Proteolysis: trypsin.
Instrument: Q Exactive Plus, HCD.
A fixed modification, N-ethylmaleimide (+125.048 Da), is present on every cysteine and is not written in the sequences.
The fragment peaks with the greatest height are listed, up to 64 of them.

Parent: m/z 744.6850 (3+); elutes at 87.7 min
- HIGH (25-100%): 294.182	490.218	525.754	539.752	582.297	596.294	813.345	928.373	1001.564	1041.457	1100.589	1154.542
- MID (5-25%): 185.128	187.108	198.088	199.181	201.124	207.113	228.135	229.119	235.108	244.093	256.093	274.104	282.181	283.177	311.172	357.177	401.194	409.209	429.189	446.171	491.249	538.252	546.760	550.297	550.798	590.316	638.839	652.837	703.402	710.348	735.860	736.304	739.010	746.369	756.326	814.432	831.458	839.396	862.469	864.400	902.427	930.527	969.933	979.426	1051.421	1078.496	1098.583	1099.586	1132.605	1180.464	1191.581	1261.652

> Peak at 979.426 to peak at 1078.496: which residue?
Observed 99.070, residue mass 99.068, matched to valine (V).

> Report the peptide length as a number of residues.
A total of 20 residues.

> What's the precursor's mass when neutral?
The expression (m/z − 1.00728) × 3 evaluates to 2231.033 Da.

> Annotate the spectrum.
[(294.182, "y2"), (409.209, "y3"), (538.252, "y4"), (756.326, "y6"), (813.345, "y7"), (928.373, "y8"), (1041.457, "y9"), (1154.542, "y10"), (902.427, "y16++"), (235.108, "b2"), (429.189, "b4"), (736.304, "b7"), (864.400, "b8"), (979.426, "b9"), (490.218, "b9++"), (1078.496, "b10"), (539.752, "b10++"), (1191.581, "b11"), (596.294, "b11++"), (652.837, "b12++"), (710.348, "b13++"), (969.933, "b18++"), (207.113, "a2"), (401.194, "a4"), (739.010, "parent-NH3+++"), (201.124, "int ID-CO"), (229.119, "int ID")]

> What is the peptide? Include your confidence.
{"YAGHGSYKDVIIDGSMEDFK": 0.99}
Apparently also in the isolation window: INEMAVQIVEQSK, 2+, precursor 744.89. Ions: b2 228.135, b3 357.177, y4 491.249, y5 590.316, y6 703.402, y7 831.458, y8 930.527, y9 1001.564, y10 1132.605, y11 1261.652